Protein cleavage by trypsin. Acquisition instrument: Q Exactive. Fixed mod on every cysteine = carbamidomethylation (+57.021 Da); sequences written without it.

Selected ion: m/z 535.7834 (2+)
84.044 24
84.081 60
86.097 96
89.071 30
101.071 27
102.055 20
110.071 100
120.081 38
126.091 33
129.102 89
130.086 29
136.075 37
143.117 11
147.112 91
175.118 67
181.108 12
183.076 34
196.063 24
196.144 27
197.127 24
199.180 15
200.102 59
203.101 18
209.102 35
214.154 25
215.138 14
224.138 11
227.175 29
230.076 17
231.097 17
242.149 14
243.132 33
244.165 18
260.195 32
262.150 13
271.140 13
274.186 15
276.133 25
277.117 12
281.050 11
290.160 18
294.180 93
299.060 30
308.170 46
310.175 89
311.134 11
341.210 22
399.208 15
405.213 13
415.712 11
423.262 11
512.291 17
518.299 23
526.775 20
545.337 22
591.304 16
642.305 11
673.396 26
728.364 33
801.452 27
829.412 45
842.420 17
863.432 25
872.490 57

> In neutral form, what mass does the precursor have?
1069.552 Da, where the mass equals 2 times (m/z − 1.00728).

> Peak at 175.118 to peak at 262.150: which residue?
Gap: 87.032 | Match: serine (S) | Residue mass: 87.032

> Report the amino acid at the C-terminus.
Arginine (R).

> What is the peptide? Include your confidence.
* QLTSELHSR (0.99)

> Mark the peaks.
mz,ion
175.118,y1
262.150,y2
399.208,y3
512.291,y4
728.364,y6
829.412,y7
242.149,b2
405.213,b7++
224.138,b2-H2O
101.071,a1
214.154,a2
526.775,precursor-H2O++
84.044,imm E-H2O
86.097,imm L/I
102.055,imm E
110.071,imm H

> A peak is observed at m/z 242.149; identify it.
Peak m/z 242.149 -> b2: the first 2 residues (QL), charge 1+.